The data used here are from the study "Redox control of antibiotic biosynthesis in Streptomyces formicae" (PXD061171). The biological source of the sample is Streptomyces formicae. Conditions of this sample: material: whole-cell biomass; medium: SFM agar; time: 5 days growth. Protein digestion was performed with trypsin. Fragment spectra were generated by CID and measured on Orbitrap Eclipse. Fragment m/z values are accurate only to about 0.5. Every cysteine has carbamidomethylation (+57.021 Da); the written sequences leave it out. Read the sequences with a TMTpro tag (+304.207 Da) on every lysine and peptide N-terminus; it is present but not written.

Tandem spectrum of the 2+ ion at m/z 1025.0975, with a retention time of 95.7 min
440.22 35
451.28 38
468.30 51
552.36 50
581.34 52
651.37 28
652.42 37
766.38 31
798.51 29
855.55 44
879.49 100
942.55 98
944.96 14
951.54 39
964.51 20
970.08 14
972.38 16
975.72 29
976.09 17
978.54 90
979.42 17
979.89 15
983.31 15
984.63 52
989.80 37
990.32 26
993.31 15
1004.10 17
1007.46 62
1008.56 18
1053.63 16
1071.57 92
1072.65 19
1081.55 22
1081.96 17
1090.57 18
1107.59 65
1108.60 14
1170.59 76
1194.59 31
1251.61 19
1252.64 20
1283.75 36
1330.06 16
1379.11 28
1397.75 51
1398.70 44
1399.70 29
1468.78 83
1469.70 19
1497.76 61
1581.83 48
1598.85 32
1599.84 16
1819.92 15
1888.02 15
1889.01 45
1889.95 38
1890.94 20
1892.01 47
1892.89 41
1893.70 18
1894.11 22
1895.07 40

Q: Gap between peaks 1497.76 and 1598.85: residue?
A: A residue mass of 101.05, that of threonine (T), matches the observed gap of 101.09.

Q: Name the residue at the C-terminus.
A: K = lysine.

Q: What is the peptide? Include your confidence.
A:
- YIANLVESGFVTK (99%)

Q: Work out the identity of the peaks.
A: a1+ 440.22, y1+ 451.28, b1+ 468.30, y2+ 552.36, b2+ 581.34, y3+ 651.37, b3+ 652.42, b4+ 766.38, y4+ 798.51, y5+ 855.55, b5+ 879.49, y6+ 942.55, b6+ 978.54, b6+ 13C 979.42, y7-H2O+ 1053.63, y7+ 1071.57, y7+ 13C 1072.65, b7-NH3+ 1090.57, b7+ 1107.59, b7+ 13C 1108.60, y8+ 1170.59, b8+ 1194.59, b9+ 1251.61, y9+ 1283.75, y10+ 1397.75, y11+ 1468.78, y11+ 13C 1469.70, b11+ 1497.76, y12+ 1581.83, b12+ 1598.85, b12+ 13C 1599.84

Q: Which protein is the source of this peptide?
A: ESAT-6-like protein (KY5_4649, A0A291QDU2), residues 36 to 48.

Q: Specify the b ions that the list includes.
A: b1, b2, b3, b4, b5, b6, b7, b8, b9, b11 and b12.

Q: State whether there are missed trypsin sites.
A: Count: 0.